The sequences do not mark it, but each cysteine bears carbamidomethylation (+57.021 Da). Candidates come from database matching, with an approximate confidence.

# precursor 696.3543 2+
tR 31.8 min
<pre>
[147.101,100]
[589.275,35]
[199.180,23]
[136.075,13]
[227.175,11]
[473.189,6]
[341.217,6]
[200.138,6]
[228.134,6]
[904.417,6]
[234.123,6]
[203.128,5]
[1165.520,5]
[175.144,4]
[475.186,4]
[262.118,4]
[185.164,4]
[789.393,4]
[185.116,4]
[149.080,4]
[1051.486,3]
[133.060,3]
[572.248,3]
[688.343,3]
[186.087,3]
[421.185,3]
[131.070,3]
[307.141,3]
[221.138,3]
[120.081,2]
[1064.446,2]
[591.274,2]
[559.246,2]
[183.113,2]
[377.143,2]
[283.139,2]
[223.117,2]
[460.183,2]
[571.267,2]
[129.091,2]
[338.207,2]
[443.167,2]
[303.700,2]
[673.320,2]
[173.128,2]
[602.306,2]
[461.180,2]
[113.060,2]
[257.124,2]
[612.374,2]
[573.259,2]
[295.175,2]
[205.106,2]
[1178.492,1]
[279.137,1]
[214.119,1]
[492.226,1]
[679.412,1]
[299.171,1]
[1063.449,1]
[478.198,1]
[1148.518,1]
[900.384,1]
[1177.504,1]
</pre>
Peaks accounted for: y2 (307.141), y3 (421.185), y4 (492.226), y5 (589.275), y6 (688.343), y7 (789.393), y8 (904.417), y9 (1051.486), y10 (1165.520), b2 (227.175), b3 (341.217), y5-17 (572.248), a2 (199.180), int(PAN) (283.139), int(NFD) (377.143), int(PANC) (443.167), imm(F) (120.081)
Proposed sequence: IINFDTVPANCK
Certainty: 0.99
Lower-ranked matches: none
Mods: only the fixed ones
Precursor error: +1.8 ppm
Bonds covered: 9 of 11
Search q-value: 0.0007
Precursor neutral mass: 1390.694 Da
Stretches of unproven order: C11-K12

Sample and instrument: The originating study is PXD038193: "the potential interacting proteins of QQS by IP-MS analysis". Species: Arabidopsis thaliana. Conditions of this sample: material: anthers; time: flower stage 12-15; genotype: wild type; extract: anti-GFP immunoprecipitation. The peptides result from digestion with trypsin. Spectra were recorded on LTQ using HCD fragmentation.